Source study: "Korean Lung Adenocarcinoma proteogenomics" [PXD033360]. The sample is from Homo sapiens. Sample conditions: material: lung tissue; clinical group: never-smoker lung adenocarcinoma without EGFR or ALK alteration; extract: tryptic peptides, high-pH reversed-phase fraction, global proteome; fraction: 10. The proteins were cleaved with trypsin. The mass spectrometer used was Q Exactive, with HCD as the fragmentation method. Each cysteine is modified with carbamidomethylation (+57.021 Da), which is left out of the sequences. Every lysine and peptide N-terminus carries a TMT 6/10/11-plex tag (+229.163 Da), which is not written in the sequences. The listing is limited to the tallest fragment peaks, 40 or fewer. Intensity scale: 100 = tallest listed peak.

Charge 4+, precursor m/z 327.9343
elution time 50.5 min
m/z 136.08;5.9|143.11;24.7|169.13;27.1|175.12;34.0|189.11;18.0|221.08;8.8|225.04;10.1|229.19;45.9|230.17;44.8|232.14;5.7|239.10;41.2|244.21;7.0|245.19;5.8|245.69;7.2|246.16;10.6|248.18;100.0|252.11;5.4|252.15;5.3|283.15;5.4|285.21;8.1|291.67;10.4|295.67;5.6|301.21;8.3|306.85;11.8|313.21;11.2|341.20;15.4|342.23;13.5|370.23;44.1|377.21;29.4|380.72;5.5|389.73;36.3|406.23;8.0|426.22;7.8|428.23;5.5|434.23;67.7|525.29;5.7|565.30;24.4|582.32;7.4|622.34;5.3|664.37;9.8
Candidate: M[+15.9949]GPPVGGHRR, probability 99%
PTMs: oxidation on M1 | Formula: C52[13C]4H94N19[15N]O14S | Theoretical neutral mass: 1307.7084 Da | Bonds covered: 6 of 9 | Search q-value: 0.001 | Observed mass: 1307.708 Da | Stretches of unproven order: G6-R9
Ions assigned: y1 = 175.12, intact tag = 230.17, GGH internal = 252.11, y5-NH3²⁺ = 283.15, y5²⁺ = 291.67, y2-H2O = 313.21, y6²⁺ = 341.20, b2-CH4SO = 370.23, b1 = 377.21, y7²⁺ = 389.73, a2 = 406.23, b2 = 434.23, y5-NH3 = 565.30, y5 = 582.32, y6-NH3 = 664.37